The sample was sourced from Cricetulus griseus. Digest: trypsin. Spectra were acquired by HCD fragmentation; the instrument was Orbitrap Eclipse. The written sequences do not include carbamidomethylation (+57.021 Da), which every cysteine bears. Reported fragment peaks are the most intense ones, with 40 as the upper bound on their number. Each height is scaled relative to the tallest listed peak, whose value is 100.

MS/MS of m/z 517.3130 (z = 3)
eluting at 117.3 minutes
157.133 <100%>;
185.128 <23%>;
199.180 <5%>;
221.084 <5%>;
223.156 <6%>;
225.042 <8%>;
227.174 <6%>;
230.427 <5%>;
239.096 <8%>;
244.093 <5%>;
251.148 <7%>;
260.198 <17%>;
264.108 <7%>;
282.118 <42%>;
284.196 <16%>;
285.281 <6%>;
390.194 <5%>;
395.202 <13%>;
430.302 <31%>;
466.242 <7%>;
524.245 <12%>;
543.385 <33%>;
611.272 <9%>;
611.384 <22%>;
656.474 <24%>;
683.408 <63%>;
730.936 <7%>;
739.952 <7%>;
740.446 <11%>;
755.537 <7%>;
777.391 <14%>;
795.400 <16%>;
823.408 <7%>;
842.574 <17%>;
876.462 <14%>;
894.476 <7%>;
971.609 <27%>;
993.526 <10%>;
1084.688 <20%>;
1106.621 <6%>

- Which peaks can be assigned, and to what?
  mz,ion
260.198,y2
430.302,y4
543.385,y5
656.474,y6
755.537,y7
842.574,y8
971.609,y9
1084.688,y10
611.384,y11++
683.408,y13++
739.952,y14++
185.128,b2
466.242,b5
795.400,b8
894.476,b9
730.936,y14-H2O++
777.391,b8-H2O
876.462,b9-H2O
157.133,a2
199.180,int(IL-CO)
223.156,int(HL-CO)
227.174,int(IL)
251.148,int(HL)
264.108,int(SGH-H2O)
282.118,int(SGH)
284.196,int(ILG)
395.202,int(LSGH)

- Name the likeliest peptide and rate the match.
  ALSGHLESVILGLLK
Confidence: 99%